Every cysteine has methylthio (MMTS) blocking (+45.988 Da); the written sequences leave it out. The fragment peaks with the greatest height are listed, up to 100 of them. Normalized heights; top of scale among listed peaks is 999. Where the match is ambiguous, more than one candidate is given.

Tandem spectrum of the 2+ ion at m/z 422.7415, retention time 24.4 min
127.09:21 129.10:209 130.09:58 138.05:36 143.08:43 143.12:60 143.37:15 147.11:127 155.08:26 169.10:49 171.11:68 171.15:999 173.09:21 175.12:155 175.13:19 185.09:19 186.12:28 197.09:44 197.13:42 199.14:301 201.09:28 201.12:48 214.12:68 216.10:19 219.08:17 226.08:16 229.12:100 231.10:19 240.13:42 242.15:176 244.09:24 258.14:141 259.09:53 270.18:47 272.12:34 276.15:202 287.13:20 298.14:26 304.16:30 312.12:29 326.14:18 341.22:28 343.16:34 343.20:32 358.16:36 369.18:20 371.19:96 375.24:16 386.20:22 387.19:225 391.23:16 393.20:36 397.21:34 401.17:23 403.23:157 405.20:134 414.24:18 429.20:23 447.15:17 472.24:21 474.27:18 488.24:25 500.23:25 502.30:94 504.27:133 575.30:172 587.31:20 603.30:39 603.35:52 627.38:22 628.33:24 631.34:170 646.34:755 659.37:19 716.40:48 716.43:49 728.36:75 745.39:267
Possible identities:
  VVAAVEEK, 99%
Modifications: none
Calculated mass: 843.4702 Da
Mass error: -2.1 ppm
Share of listed intensity explained: 66%
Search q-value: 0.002
Cleavage: one end was not made by the enzyme
Explained peaks:
- a2, 171.15
- y6, 646.34
- b2, 199.14
- y3-H2O, 387.19
- y1-H2O, 129.10
- y2, 276.15
- VAA internal, 242.15
- y5, 575.30
- y2-H2O, 258.14
- y3, 405.20
- y4, 504.27
- y1, 147.11
- VE internal, 229.12
- AAVE internal, 371.19
- VA internal, 171.11
- VA-CO internal, 143.12
- y1-NH3, 130.09
- EE internal, 259.09
- VE-CO internal, 201.12
- b3, 270.18
- AA internal, 143.08
- VEE internal, 358.16
- b4, 341.22
- y6-H2O, 628.33
- AVEE internal, 429.20
- EE-CO internal, 231.10

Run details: Sampled organism(s): Marchantia polymorpha. Peptides were generated by digestion with trypsin. Recorded with HCD fragmentation (instrument: Orbitrap Exploris 480).